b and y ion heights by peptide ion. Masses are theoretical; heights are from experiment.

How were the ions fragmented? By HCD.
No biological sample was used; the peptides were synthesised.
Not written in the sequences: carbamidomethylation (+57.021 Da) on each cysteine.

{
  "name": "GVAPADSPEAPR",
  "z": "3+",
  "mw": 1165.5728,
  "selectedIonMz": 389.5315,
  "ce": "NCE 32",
  "Mz": [157.097,175.119,272.172,343.209,472.251,656.336,771.363,824.378,842.400],
  "int": [93,100,18,46,23,14,21,89,37],
  "ann": ["b2","y1","y2","y3","y4","y6","y7","b9","y8"]
}

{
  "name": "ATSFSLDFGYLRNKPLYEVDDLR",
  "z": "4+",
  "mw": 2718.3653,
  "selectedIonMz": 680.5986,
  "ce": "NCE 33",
  "Mz": [173.092,175.119,288.203,403.230,518.257,560.288,617.325,666.686,681.357,705.029,746.368,815.949,909.431,925.992,999.526,1022.515,1057.039,1113.581,1119.568,1157.097],
  "int": [19,33,100,16,5,8,22,5,29,6,18,7,20,19,24,11,28,8,19,10],
  "ann": ["b2","y1","y2","y3","y4","y9++","y5","y16+++","y11++","y17+++","y6","y13++","y7","y15++","y16++","y8","y17++","y18++","y9","y19++"]
}

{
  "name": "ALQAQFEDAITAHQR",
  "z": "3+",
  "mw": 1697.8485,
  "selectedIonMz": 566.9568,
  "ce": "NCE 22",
  "Mz": [175.119,185.128,303.178,306.664,313.187,363.206,384.224,398.725,440.236,456.238,511.274,512.283,520.760,594.294,612.321,658.323,693.842,725.405,757.871,796.442,814.413,903.421,911.469,974.458,1040.512,1187.580,1188.589],
  "int": [1,21,1,2,15,1,6,2,3,4,3,3,9,32,6,26,100,2,91,2,1,1,2,2,1,2,1],
  "ann": ["y1","b2","y2","y5++","b3","y6++","b4","y7++","y3","y8++","y4","b5","y9++","y10++","y5","y11++","y12++","y6","y13++","y7","y14++","b8","y8","b9","y9","y10","b11"]
}

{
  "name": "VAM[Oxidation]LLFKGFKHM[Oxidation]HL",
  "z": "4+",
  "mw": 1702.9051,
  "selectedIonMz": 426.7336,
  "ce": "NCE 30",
  "Mz": [132.102,171.113,269.161,277.131,318.148,341.179,416.196,425.234,431.232,443.224,462.929,479.258,507.271,511.940,535.620,580.805,637.347,681.350,691.385,693.889,767.407,828.419,876.501,885.440,1013.535,1160.603],
  "int": [47,31,44,8,11,3,17,5,6,16,10,2,29,24,39,65,94,7,5,100,8,4,3,26,6,4],
  "ann": ["y1","b2","y2","y4++","b3","y5++","y3","y10+++","b4","y7++","y11+++","b12+++","y8++","y12+++","y13+++","y9++","y10++","y5","b6","y11++","y12++","y6","b8","y7","y8","y9"]
}

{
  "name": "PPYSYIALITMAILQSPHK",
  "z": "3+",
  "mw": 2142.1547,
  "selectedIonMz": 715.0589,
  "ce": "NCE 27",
  "Mz": [147.113,195.113,284.172,381.224,411.745,447.264,468.257,512.784,563.308,596.315,709.399,721.356,792.393,822.483,893.520,905.477,999.032,1018.561,1024.561,1119.609,1125.609,1321.686],
  "int": [8,5,14,28,4,14,30,8,18,42,100,14,46,65,80,94,5,46,39,29,48,17],
  "ann": ["y1","b2","y2","y3","y7++","y8++","y4","y9++","y10++","y5","y6","b6","b7","y7","y8","b8","b18++","b9","y9","b10","y10","b12"]
}

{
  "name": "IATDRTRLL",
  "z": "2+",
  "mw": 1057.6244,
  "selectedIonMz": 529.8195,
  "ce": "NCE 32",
  "Mz": [132.102,185.128,245.186,286.176,329.722,387.235,401.203,401.287,407.730,437.759,464.272,473.277,502.335,557.304,814.453,874.510,945.548],
  "int": [3,10,2,3,36,2,1,1,17,3,5,100,4,2,1,1,1],
  "ann": ["y1","b2","y2","b3","y5++","y6++","b4","y3","b7++","y7++","b8++","y8++","y4","b5","b7","y7","y8"]
}

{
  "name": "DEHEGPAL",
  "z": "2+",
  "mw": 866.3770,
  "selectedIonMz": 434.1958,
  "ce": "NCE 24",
  "Mz": [132.102,203.139,300.192,333.130,368.648,382.136,511.178,568.200,665.253,736.290],
  "int": [57,8,3,13,10,5,9,19,6,100],
  "ann": ["y1","y2","y3","b6++","b7++","b3","b4","b5","b6","b7"]
}

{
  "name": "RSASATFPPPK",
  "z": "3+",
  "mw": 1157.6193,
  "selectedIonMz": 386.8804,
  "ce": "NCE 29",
  "Mz": [147.113,171.113,219.639,244.140,244.166,287.651,293.173,315.178,341.218,402.210,438.271,473.247,574.294,585.340,686.387,721.363],
  "int": [20,8,31,1,32,2,4,4,86,18,100,38,66,9,4,13],
  "ann": ["y1","y3++","y4++","b2","y2","b6++","y5++","b3","y3","b4","y4","b5","b6","y5","y6","b7"]
}